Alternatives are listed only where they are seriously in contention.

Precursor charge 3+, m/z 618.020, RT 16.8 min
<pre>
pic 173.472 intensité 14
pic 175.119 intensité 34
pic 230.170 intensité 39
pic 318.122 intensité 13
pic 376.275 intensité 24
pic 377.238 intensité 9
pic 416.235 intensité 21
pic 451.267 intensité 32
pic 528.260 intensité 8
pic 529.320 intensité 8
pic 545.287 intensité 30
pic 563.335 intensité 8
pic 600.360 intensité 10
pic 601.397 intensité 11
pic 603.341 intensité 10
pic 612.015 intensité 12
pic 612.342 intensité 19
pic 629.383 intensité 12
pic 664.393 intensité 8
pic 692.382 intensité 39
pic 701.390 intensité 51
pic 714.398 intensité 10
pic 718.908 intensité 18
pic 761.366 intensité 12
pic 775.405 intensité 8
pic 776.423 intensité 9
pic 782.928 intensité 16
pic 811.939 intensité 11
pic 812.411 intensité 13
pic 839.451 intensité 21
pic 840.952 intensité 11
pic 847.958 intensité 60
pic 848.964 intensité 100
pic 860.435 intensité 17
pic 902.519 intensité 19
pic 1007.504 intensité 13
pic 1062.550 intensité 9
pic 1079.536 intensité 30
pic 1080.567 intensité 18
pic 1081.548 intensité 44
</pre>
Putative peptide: [TMT6plex]-ADLANTNK[TMT6plex]DYLR, 0.99
Mods: a TMT 6/10/11-plex tag on the N-terminus and a TMT 6/10/11-plex tag on K8
Calculated monoisotopic mass: 1851.0256 Da
Matched intensity: 37%
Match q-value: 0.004
Order not shown by the fragments: T6-D9
Peak labels: 175.119 (y1) | 230.170 (tag ion) | 416.235 (b2) | 451.267 (y3) | 529.320 (b3) | 600.360 (b4) | 612.015 (precursor-H2O^3) | 612.342 (precursor-NH3^3) | 692.382 (b9-H2O^2) | 701.390 (b9^2) | 714.398 (b5) | 718.908 (y10^2) | 776.423 (y11^2) | 782.928 (b10^2)

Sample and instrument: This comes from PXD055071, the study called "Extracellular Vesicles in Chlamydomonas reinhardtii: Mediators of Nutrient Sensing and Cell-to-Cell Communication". Derived from Chlamydomonas reinhardtii. Sample details: material: extracellular vesicles from culture medium. The enzyme used for digestion was trypsin. Mass spectrometer Orbitrap Fusion, fragmentation HCD.